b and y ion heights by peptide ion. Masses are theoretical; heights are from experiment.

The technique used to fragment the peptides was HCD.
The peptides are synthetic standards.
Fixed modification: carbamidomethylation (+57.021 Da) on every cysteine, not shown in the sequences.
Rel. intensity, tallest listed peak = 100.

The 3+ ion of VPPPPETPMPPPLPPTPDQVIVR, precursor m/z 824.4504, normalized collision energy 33
175.119 (8%) <y1>;
197.128 (5%) <b2>;
274.187 (1%) <y2>;
294.181 (2%) <b3>;
387.271 (1%) <y3>;
391.234 (1%) <b4>;
413.743 (7%) <y7++>;
464.267 (3%) <y8++>;
486.340 (2%) <y4>;
512.793 (5%) <y9++>;
561.319 (100%) <y10++>;
614.398 (12%) <y5>;
714.914 (12%) <y13++>;
718.377 (8%) <b7>;
729.425 (2%) <y6>;
763.440 (6%) <y14++>;
815.430 (1%) <b8>;
826.478 (23%) <y7>;
927.526 (7%) <y8>;
946.470 (43%) <b9>;
1024.579 (30%) <y9>;
1043.523 (3%) <b10>;
1121.631 (53%) <y10>;
1234.715 (4%) <y11>;
1331.768 (9%) <y12>;
1350.713 (12%) <b13>;
1428.821 (4%) <y13>

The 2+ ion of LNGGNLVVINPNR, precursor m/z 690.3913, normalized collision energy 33
175.119 (38%) <y1>;
228.134 (71%) <b2>;
342.177 (100%) <b4>;
633.849 (34%) <y12++>;
1038.605 (20%) <y9>;
1152.648 (21%) <y11>

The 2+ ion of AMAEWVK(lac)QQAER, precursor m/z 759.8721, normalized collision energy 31
175.119 (97%) <y1>;
203.085 (76%) <b2>;
274.122 (58%) <b3>;
304.162 (16%) <y2>;
375.199 (22%) <y3>;
403.165 (14%) <b4>;
416.220 (7%) <y6++>;
465.754 (2%) <y7++>;
503.257 (27%) <y4>;
558.793 (5%) <y8++>;
589.244 (29%) <b5>;
623.315 (7%) <y9++>;
631.316 (49%) <y5>;
688.312 (9%) <b6>;
724.354 (4%) <y11++>;
831.432 (100%) <y6>;
930.500 (66%) <y7>;
1116.580 (87%) <y8>;
1245.622 (25%) <y9>;
1316.659 (17%) <y10>